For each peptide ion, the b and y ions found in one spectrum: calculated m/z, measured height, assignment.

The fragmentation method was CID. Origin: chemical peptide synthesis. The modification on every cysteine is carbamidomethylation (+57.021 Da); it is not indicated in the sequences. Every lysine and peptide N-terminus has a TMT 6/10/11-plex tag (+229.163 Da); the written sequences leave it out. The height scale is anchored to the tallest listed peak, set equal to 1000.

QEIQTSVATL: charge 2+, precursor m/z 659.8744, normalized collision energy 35
```
233.1496   250 <y2>
304.1867   250 <y3>
358.2288   42 <b1>
403.2551   83 <y4>
487.2714   83 <b2>
490.2871   125 <y5>
591.3348   208 <y6>
600.3555   208 <b3>
719.3934   83 <y7>
728.4140   208 <b4>
829.4617   167 <b5>
916.4937   292 <b6>
1015.5621   1000 <b7>
1086.5992   750 <b8>
```

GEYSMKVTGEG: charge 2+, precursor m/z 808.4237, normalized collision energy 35
```
287.1917   24 <b1>
416.2343   96 <b2>
462.2195   12 <y5>
519.2786   12 <y8^2>
577.8176   446 <b6^2>
579.2976   265 <b3>
600.8102   72 <y9^2>
627.3519   458 <b7^2>
665.3315   48 <y10^2>
666.3297   108 <b4>
677.8757   385 <b8^2>
706.3864   253 <b9^2>
770.9077   1000 <b10^2>
797.3701   36 <b5>
819.4774   60 <y6>
950.5178   48 <y7>
1037.5498   108 <y8>
1154.6281   12 <b6>
1200.6132   108 <y9>
1253.6964   24 <b7>
1329.6558   24 <y10>
```

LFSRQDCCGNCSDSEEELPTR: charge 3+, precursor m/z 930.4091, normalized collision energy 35
```
343.2543   88 <b1>
367.2315   35 <b4^2>
373.2194   123 <y3>
431.2608   35 <b5^2>
480.7353   18 <y8^2>
486.3035   351 <y4>
488.7743   667 <b6^2>
490.3227   158 <b2>
568.7896   53 <b7^2>
577.3547   70 <b3>
581.7648   35 <y10^2>
615.3461   193 <y5>
648.8049   35 <b8^2>
661.7801   18 <y11^2>
677.3157   123 <b9^2>
718.8016   53 <y12^2>
733.4558   70 <b4>
734.3372   211 <b10^2>
744.3887   298 <y6>
747.3123   53 <y13^2>
814.3525   105 <b11^2>
827.3276   53 <y14^2>
857.8685   70 <b12^2>
861.5144   53 <b5>
873.4312   140 <y7>
907.3429   333 <y15^2>
915.3820   1000 <b13^2>
958.8980   53 <b14^2>
960.4633   860 <y8>
964.8564   18 <y16^2>
976.5413   175 <b6>
1023.4193   246 <b15^2>
1028.8857   18 <y17^2>
1075.4902   105 <y9>
1087.9406   281 <b16^2>
1106.9363   53 <y18^2>
1136.5720   35 <b7>
1150.4523   70 <y19^2>
1152.4619   790 <b17^2>
1162.5222   140 <y10>
1209.0039   281 <b18^2>
1223.9865   193 <y20^2>
1257.5303   35 <b19^2>
1296.6027   18 <b8>
1308.0541   193 <b20^2>
1322.5529   88 <y11>
1436.5958   18 <y12>
1467.6670   53 <b10>
1493.6173   53 <y13>
1813.6786   175 <y15>
```

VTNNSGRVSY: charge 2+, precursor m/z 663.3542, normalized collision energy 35
```
269.1132   147 <y2>
329.2386   412 <b1>
430.2863   147 <b2>
479.7670   1000 <b7^2>
499.2385   59 <y9^2>
524.2827   29 <y4>
529.3012   177 <b8^2>
544.3292   206 <b3>
572.8173   912 <b9^2>
581.3042   206 <y5>
658.3721   29 <b4>
668.3362   88 <y6>
745.4042   177 <b5>
782.3792   147 <y7>
802.4257   177 <b6>
896.4221   206 <y8>
997.4697   1000 <y9>
1057.5952   29 <b8>
```

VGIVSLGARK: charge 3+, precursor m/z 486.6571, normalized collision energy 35
```
188.6415   57 <y1^2>
302.2106   29 <y3^2>
329.2386   157 <b1>
330.7213   71 <y4^2>
376.2757   386 <y1>
386.2601   100 <b2>
387.2634   100 <y5^2>
430.7794   57 <y6^2>
480.3136   329 <y7^2>
499.3441   300 <b3>
532.3768   14 <y2>
536.8557   57 <y8^2>
541.8478   214 <b9^2>
565.3664   1000 <y9^2>
598.4125   271 <b4>
660.4354   43 <y4>
685.4446   371 <b5>
773.5195   29 <y5>
798.5287   57 <b6>
855.5501   71 <b7>
860.5515   43 <y6>
926.5872   29 <b8>
959.6199   29 <y7>
```

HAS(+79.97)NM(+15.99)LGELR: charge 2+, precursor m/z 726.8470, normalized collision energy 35
```
288.2030   930 <y2>
367.2291   450 <b1>
417.2456   80 <y3>
433.6751   50 <b5^2>
438.2662   360 <b2>
474.2671   430 <y4>
490.2171   30 <b6^2>
508.2176   300 <y8^2>
518.7278   20 <b7^2>
543.7361   70 <y9^2>
583.2491   230 <b8^2>
587.3511   270 <y5>
605.2646   60 <b3>
639.7912   110 <b9^2>
719.3075   70 <b4>
734.3865   60 <y6>
848.4294   1000 <y7>
866.3429   190 <b5>
979.4270   290 <b6>
1015.4278   270 <y8>
1036.4485   100 <b7>
1086.4650   160 <y9>
1165.4911   530 <b8>
1278.5751   190 <b9>
```

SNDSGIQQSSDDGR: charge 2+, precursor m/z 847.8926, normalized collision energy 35
```
317.2022   30 <b1>
347.1674   220 <y3>
431.2452   50 <b2>
446.6914   20 <y8^2>
462.1943   30 <y4>
531.7441   30 <y10^2>
546.2721   860 <b3>
549.2263   30 <y5>
632.7736   10 <y12^2>
633.3041   70 <b4>
636.2584   70 <y6>
690.3256   90 <b5>
764.3170   40 <y7>
803.4097   210 <b6>
892.3755   60 <y8>
931.4683   170 <b7>
1005.4596   50 <y9>
1059.5269   130 <b8>
1062.4811   80 <y10>
1146.5588   50 <b9>
1149.5131   1000 <y11>
1233.5908   50 <b10>
1264.5400   50 <y12>
1348.6178   420 <b11>
1378.5829   50 <y13>
1463.6448   690 <b12>
1520.6663   70 <b13>
```

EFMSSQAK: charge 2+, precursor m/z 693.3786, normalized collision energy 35
```
331.7054   40 <y4^2>
359.2128   70 <b1>
376.2757   90 <y1>
447.3128   50 <y2>
506.2812   70 <b2>
575.3714   30 <y3>
637.3217   90 <b3>
662.4034   1000 <y4>
724.3537   30 <b4>
749.4355   100 <y5>
811.3857   20 <b5>
880.4760   70 <y6>
939.4443   40 <b6>
1010.4814   60 <b7>
1027.5444   90 <y7>
```

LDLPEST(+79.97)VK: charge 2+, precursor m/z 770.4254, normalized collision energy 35
```
343.2543   240 <b1>
376.2757   970 <y1>
458.2812   960 <b2>
475.3441   800 <y2>
485.2464   60 <y6^2>
541.7885   100 <y7^2>
571.3653   1000 <b3>
599.3019   100 <y8^2>
656.3582   70 <y3>
668.4180   100 <b4>
743.3902   230 <y4>
797.4606   210 <b5>
872.4328   110 <y5>
884.4927   40 <b6>
969.4855   450 <y6>
1065.5067   100 <b7>
1082.5696   400 <y7>
1164.5751   170 <b8>
1197.5966   150 <y8>
```